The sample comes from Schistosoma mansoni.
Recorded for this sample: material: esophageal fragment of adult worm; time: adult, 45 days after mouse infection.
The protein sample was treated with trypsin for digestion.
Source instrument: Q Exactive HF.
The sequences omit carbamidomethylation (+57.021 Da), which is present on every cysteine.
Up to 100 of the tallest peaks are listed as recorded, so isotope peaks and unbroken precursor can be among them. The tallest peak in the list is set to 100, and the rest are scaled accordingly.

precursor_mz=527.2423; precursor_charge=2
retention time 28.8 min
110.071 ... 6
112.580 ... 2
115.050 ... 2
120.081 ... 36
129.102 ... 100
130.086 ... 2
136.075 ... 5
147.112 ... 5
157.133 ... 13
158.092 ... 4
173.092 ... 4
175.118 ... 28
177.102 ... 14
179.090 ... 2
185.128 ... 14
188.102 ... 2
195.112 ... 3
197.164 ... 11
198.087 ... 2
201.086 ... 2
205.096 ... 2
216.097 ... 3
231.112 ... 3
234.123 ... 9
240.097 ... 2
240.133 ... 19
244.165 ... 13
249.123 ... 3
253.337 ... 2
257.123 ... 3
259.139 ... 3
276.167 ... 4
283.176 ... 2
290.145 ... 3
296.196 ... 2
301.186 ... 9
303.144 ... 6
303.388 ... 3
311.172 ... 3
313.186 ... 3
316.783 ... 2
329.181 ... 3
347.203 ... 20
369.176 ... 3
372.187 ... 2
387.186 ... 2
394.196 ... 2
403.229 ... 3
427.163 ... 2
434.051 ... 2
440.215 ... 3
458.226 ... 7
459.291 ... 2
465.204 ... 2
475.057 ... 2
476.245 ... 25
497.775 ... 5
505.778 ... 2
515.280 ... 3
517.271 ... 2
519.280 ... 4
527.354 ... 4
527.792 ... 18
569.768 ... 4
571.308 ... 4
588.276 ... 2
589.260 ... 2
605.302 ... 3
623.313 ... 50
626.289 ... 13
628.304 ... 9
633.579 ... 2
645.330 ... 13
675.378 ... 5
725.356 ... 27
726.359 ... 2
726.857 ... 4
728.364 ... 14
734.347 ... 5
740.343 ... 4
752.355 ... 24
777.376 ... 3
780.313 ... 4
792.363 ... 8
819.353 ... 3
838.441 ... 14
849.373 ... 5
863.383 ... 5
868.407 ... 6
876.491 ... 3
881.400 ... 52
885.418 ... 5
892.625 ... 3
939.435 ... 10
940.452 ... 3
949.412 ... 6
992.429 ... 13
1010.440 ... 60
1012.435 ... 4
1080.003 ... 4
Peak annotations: 175.118 -> y1 | 290.145 -> y2 | 403.229 -> y3 | 517.271 -> y4 | 259.139 -> y4^2 | 645.330 -> y5 | 792.363 -> y6 | 939.435 -> y7 | 158.092 -> y1-NH3 | 628.304 -> y5-NH3 | 728.364 -> y6-CH4SO | 234.123 -> a2 | 120.081 -> Imm-F
Top hit: NFM[Oxidation]QNIDR
How sure: 90%
Other contenders: -
Modifications: oxidation on M3
Molecular formula: C43H68N14O15S
Calculated monoisotopic mass: 1052.4709 Da
Explained intensity: 16%
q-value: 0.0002
Organism: Schistosoma mansoni
Order not shown by the fragments: none
Probable co-eluting peptide: NTIVSSYNR, charge 2, m/z 527.27; its peaks: 216.097 -> b2 | 329.181 -> b3 | 515.280 -> b5 | 626.289 -> y5 | 725.356 -> y6 | 838.441 -> y7